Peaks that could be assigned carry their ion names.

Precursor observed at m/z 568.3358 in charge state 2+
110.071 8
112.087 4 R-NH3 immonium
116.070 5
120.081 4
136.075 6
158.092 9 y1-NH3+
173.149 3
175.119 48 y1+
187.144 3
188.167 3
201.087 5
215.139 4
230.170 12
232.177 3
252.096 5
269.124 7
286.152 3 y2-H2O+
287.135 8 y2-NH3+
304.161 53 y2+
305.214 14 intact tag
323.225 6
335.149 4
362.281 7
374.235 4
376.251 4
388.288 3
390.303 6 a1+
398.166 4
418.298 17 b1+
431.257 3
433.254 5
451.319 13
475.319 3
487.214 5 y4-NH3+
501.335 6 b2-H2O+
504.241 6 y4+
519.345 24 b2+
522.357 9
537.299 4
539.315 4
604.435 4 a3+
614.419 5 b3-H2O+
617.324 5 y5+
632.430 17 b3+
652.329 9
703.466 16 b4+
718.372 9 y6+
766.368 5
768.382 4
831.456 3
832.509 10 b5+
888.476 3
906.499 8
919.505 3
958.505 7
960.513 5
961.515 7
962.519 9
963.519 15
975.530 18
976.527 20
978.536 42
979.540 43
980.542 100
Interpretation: (tmtpro)-LTIAEER
Probability correct: 99%
Close rivals: none close
Modifications: a TMTpro tag on the N-terminus
Theoretical neutral mass: 1134.6569 Da
Share of listed intensity explained: 38%
Bond coverage: 6 of 6
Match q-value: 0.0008

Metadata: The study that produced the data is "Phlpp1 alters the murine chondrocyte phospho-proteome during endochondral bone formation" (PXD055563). In terms of species, the sample is from Mus musculus. Sample details: material: chondrocytes; extract: total protein (unenriched); fraction: 01. The proteins underwent trypsin digestion. The mass spectrometer used for acquisition was Orbitrap Fusion Lumos.